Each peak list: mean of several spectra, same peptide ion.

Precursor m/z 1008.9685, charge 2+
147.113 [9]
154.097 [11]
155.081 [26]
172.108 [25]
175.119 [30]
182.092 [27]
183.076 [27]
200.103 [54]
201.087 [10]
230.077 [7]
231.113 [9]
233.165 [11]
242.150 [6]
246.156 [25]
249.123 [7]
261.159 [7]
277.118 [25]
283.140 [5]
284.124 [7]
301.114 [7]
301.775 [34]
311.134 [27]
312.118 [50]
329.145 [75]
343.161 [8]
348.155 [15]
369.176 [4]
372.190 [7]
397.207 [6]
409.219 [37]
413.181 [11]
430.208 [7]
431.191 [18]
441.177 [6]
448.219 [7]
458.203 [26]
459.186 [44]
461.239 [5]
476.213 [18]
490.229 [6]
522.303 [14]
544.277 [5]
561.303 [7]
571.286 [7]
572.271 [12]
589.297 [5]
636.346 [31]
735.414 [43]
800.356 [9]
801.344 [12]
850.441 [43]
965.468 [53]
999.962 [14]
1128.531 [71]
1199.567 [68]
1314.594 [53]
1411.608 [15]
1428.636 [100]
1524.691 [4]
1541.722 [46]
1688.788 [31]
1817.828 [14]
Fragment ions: 175.12 -> y1 | 246.16 -> y2 | 409.22 -> y3 | 522.30 -> y4 | 636.35 -> y5 | 735.41 -> y6 | 850.44 -> y7 | 965.47 -> y8 | 1128.53 -> y9 | 1199.57 -> y10 | 1314.59 -> y11 | 1428.64 -> y12 | 1541.72 -> y13 | 1688.79 -> y14 | 1817.83 -> y15 | 200.10 -> b2 | 329.15 -> b3 | 476.21 -> b4 | 589.30 -> b5 | 1411.61 -> y12-NH3 | 1524.69 -> y13-NH3 | 182.09 -> b2-H2O | 183.08 -> b2-NH3 | 311.13 -> b3-H2O | 312.12 -> b3-NH3 | 458.20 -> b4-H2O | 459.19 -> b4-NH3 | 571.29 -> b5-H2O | 572.27 -> b5-NH3 | 800.36 -> b7-H2O | 801.34 -> b7-NH3 | 172.11 -> a2 | 448.22 -> a4 | 561.30 -> a5 | 999.96 -> precursor-H2O^2 | 201.09 -> internal-AE | 230.08 -> internal-ND | 233.17 -> internal-FL-CO | 249.12 -> internal-EF-CO | 261.16 -> internal-FL | 277.12 -> internal-EF | 301.11 -> internal-NDA | 343.16 -> internal-LND | 348.16 -> internal-AEF | 461.24 -> internal-AEFL | 490.23 -> internal-FLND
Putative IDs:
#1 QAEFLNDAYDDVNLYAR, probability 0.99
Monoisotopic mass: 2015.9225 Da
Backbone bonds with an ion: 15 of 16
From protein: Ribosomal-protein-serine acetyltransferase (rimL, P13857)
Residues: 158-174
Organism: Escherichia coli
Residues whose order the peaks leave open: Q1-A2

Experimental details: The material is from Escherichia coli. Ion dissociation was performed by HCD.